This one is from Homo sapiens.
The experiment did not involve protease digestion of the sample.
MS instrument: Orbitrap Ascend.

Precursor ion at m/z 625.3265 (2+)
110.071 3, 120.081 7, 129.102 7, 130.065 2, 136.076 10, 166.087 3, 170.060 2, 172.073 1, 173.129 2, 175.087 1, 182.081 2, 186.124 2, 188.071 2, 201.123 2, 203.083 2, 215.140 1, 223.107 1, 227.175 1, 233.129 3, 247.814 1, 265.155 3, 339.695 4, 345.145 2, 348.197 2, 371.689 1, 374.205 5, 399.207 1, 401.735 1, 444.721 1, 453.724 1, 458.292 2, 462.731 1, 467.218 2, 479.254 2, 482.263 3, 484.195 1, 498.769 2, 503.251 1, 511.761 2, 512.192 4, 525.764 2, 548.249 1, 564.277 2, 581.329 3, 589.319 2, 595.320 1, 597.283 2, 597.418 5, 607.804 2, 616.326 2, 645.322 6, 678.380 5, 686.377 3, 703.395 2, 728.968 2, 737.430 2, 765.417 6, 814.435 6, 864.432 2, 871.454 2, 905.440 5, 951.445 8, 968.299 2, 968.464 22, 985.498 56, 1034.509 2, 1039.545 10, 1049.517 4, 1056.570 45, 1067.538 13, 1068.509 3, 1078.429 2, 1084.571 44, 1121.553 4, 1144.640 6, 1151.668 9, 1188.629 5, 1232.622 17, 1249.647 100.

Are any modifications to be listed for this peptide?
Modifications to report: none.

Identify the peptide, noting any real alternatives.
KSRWQQGNVF [high, 99%]

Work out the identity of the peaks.
y1 +F 166.09
y2 +V 265.16
y5 +QGN 564.28
y8 +RWQ 1034.51
y9 +S 1121.55
b5 686.38
b6 +Q 814.44
b7 +G 871.45
b8 +N 985.50
b9 +V 1084.57
b6-NH3^2 399.21
b8-NH3 968.46
b9-NH3 1067.54
a9 1056.57
precursor-H2O^2 616.33
precursor 1249.65
Imm-F 120.08

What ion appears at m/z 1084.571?
The peak at m/z 1084.571 is the ion b9, which here means the first 9 residues (KSRWQQGNV), charge 1+.

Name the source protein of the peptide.
Immunoglobulin gamma-1 heavy chain (P0DOX5), residues 416 to 425 (not unique: other genes encoding it, 2).

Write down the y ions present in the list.
y1, y2, y5, y8 and y9.

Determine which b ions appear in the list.
b5, b6, b7, b8 and b9.